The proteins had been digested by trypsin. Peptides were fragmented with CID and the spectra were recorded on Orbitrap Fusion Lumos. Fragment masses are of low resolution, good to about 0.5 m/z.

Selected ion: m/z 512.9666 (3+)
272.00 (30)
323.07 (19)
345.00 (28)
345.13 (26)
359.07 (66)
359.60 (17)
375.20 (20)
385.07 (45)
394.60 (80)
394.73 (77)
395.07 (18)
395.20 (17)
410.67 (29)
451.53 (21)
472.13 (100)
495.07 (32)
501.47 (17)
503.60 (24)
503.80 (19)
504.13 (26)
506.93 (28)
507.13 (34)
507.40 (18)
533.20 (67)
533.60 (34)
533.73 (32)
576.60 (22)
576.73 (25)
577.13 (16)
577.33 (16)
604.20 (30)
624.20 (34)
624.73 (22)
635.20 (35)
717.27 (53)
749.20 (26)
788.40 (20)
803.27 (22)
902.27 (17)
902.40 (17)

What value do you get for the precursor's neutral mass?
Evaluating 3 × (m/z − 1.00728) gives 1535.878 Da.

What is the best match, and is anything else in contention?
(+304.21)-LWIANYSLPR
Estimated confidence: confident

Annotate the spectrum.
472.13 is y4, 533.20 is b6²⁺, 717.27 is b3, 385.07 is y3, 635.20 is y5, 507.13 is precursor-H2O³⁺, 624.20 is b8-H2O²⁺, 604.20 is b2, 272.00 is y2, 410.67 is y7²⁺, 749.20 is y6, 576.73 is b7²⁺, 803.27 is y7-NH3, 451.53 is b5²⁺, 788.40 is b4, 375.20 is y6²⁺, 902.27 is b5

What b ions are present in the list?
b2, b3, b4, b5, b6 and b7.

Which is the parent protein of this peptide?
U4/U6 small nuclear ribonucleoprotein Prp4 (PRPF4, O43172), residues 179 to 188.

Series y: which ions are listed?
y2, y3, y4, y5, y6 and y7.